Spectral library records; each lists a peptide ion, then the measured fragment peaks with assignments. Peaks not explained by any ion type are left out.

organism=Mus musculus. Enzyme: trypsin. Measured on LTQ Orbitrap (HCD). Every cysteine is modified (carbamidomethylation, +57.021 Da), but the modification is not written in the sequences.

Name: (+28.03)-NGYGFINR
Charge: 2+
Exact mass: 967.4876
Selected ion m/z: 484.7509
#mz	norm. int.	ion
115.087	42	a1
120.081	54	immonium F
136.076	10	immonium Y
158.093	11	y1-NH3
172.107	5	a2
175.119	46	y1
200.103	10	b2
272.135	15	y2-NH3
275.160	4	y4++
278.114	4	internal GYG
289.162	28	y2
385.219	8	y3-NH3
402.246	53	y3
403.161	3	b4-NH3
425.184	3	internal GYGF
532.289	3	y4-NH3
549.314	22	y4
589.309	6	y5-NH3
606.336	79	y5
769.401	29	y6
826.420	100	y7
Reliability: fairly confident, 90%

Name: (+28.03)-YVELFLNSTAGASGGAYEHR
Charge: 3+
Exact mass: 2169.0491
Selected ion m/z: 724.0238
#mz	norm. int.	ion
110.070	4	immonium H
120.080	11	immonium F
129.065	4	internal AG
136.075	5	immonium Y
164.107	100	a1
175.119	31	y1
184.071	6	internal NS-H2O
202.082	4	internal NS
228.134	7	internal LN
229.118	4	internal VE
267.108	6	internal EH
291.169	5	b2
295.151	7	y2-NH3
312.179	27	y2
342.203	6	internal VEL
420.212	24	b3
429.700	4	y8-H2O++
441.221	5	y3
505.301	5	a4
533.298	58	b4
604.283	12	y4
652.371	13	a5
675.308	4	y5
680.366	76	b5
715.324	6	y6-NH3
732.347	12	y6
789.365	34	y7
793.455	28	b6
876.394	42	y8
907.492	10	b7
947.445	15	y9
977.500	4	b8-NH3
986.450	4	y10-H2O
987.432	7	y10-NH3
1004.459	57	y10
1075.498	26	y11
1176.549	7	y12
1263.573	8	y13
1377.620	4	y14
Reliability: fairly confident, 90%

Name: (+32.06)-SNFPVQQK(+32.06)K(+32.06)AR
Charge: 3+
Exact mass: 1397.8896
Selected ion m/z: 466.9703
#mz	norm. int.	ion
120.080	26	immonium F
169.133	9	internal PV-CO
175.119	63	y1
197.128	10	internal PV
206.142	19	a2
246.154	9	y2
262.118	11	internal NF
403.279	10	y6-NH3++
501.338	12	y8-NH3++
509.851	100	y8++
583.389	46	y9++
631.895	21	y10-NH3++
640.409	42	y10++
694.515	14	y5
822.573	22	y6
921.642	10	y7
1018.695	56	y8
Reliability: fairly confident, 90%

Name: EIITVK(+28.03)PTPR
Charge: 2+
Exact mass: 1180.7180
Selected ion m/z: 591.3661
#mz	norm. int.	ion
158.091	7	y1-NH3
175.119	42	y1
215.139	100	a2
225.123	8	b2-H2O
243.134	47	b2
255.144	17	y2-NH3
272.171	12	y2
313.702	11	y5++
338.205	5	b3-H2O
357.247	8	internal TVK(+28.03)
363.237	7	y6++
413.762	35	y7++
439.254	17	b4-H2O
452.259	7	y4-H2O
457.266	5	b4
461.297	5	y8-H2O++
526.842	12	y9++
538.322	5	b5-H2O
582.365	42	prec-H2O++
626.399	42	y5
694.450	7	b6-H2O
712.466	15	b6
725.469	35	y6
809.494	14	y7-NH3
826.515	78	y7
922.577	8	y8-NH3
939.599	63	y8
Reliability: fairly confident, 90%